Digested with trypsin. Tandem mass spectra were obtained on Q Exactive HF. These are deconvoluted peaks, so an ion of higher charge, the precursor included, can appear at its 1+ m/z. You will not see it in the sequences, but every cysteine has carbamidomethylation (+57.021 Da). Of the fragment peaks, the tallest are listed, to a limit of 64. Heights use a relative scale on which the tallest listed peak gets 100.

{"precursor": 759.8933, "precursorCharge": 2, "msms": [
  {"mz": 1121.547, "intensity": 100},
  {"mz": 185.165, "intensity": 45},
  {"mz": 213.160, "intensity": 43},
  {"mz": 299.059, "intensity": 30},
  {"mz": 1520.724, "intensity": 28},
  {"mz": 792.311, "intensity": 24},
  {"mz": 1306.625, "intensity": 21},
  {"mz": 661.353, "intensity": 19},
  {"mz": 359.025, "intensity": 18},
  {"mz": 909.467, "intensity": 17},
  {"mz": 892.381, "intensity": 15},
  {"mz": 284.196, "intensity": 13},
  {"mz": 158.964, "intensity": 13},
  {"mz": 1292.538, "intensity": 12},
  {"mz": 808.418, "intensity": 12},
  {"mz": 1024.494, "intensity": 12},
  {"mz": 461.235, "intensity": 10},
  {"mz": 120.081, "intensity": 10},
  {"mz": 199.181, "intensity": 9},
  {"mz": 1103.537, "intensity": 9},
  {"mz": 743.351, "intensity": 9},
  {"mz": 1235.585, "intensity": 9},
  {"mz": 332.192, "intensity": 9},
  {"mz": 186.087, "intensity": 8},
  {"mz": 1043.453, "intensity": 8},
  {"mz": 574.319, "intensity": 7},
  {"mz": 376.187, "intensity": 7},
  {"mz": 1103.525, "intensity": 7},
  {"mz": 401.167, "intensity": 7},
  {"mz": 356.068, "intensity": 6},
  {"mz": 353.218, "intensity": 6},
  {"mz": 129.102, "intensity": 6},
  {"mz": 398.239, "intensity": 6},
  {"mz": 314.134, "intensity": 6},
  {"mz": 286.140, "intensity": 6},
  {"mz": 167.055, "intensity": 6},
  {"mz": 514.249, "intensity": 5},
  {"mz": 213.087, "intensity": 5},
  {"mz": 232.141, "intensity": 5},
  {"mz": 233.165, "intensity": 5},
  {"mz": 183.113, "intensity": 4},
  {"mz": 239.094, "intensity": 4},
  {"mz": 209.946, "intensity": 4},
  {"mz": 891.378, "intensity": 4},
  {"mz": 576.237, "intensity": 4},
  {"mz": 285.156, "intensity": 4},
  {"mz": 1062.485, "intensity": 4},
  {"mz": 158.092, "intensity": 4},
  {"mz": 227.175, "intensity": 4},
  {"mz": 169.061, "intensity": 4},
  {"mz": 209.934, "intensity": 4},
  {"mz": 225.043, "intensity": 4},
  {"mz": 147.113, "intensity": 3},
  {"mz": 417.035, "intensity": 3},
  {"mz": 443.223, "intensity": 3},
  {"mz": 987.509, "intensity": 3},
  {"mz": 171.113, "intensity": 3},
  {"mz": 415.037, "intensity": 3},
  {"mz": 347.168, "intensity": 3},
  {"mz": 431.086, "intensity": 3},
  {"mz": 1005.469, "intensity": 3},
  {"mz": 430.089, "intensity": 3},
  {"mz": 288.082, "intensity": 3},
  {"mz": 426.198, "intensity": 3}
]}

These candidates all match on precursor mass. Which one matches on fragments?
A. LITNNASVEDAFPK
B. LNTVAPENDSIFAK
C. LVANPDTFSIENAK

C
Matching the b and y ions to the spectrum gives 2 for A, 1 for B and 14 for C.

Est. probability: 0.99
Peak identities: 120.081 F immonium, 129.102 y1-H2O, 147.113 y1, 158.092 internal AN-CO, 171.113 internal VA, 185.165 a2, 186.087 internal AN, 213.087 internal PD, 213.160 b2, 284.196 b3, 285.156 internal VAN, 314.134 internal PDT, 332.192 y3, 398.239 b4, 443.223 y4-H2O, 461.235 y4, 574.319 y5, 661.353 y6, 808.418 y7, 909.467 y8, 1024.494 y9, 1103.537 y10-H2O, 1121.547 y10, 1235.585 y11, 1306.625 y12